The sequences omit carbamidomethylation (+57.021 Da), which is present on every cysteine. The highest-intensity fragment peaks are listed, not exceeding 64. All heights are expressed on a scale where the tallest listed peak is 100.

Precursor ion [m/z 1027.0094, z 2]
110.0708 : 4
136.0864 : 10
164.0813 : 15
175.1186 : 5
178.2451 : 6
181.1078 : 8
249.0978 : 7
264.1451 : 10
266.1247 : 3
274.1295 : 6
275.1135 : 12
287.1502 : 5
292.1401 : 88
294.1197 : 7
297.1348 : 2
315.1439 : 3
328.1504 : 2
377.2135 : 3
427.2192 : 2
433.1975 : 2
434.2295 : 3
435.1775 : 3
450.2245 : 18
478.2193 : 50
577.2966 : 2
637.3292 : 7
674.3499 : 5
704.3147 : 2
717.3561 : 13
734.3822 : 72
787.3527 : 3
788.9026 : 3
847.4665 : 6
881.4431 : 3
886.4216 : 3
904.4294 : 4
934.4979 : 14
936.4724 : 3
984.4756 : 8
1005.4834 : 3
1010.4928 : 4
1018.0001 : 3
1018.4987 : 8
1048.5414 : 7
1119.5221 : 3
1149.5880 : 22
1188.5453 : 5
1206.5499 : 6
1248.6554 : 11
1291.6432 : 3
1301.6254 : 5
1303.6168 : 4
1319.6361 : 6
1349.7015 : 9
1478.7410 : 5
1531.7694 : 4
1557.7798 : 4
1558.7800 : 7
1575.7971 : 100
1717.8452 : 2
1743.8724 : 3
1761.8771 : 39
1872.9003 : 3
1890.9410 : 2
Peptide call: (+26)-HQWPETVTNSIPPYTTR
Confidence: fair
Explained peaks: 110.0708 imm(H), 136.0864 a1, 164.0813 b1, 175.1186 y1, 264.1451 a2, 274.1295 b2-H2O, 275.1135 b2-NH3, 287.1502 QW-CO internal, 292.1401 b2, 315.1439 QW internal, 328.1504 PET internal, 377.2135 y3, 427.2192 PETV internal, 450.2245 a3, 478.2193 b3, 637.3292 y5, 704.3147 b5, 717.3561 y6-NH3, 734.3822 y6, 787.3527 b6-H2O, 847.4665 y7, 881.4431 y15++, 886.4216 b7-H2O, 904.4294 b7, 934.4979 y8, 936.4724 y16-H2O++, 1005.4834 b8, 1018.0001 precursor-H2O++, 1018.4987 precursor-NH3++, 1048.5414 y9, 1119.5221 b9, 1149.5880 y10, 1188.5453 b10-H2O, 1206.5499 b10, 1248.6554 y11, 1291.6432 a11, 1301.6254 b11-H2O, 1319.6361 b11, 1349.7015 y12, 1478.7410 y13, 1557.7798 y14-H2O, 1558.7800 y14-NH3, 1575.7971 y14, 1743.8724 y15-H2O, 1761.8771 y15, 1872.9003 y16-NH3

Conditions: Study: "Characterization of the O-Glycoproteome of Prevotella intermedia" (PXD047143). The sample was prepared from Prevotella intermedia ATCC 25611 = DSM 20706. Experimental condition: strain: ATCC 25611. The digest was prepared with trypsin. The mass spectrometer was Orbitrap Fusion Lumos.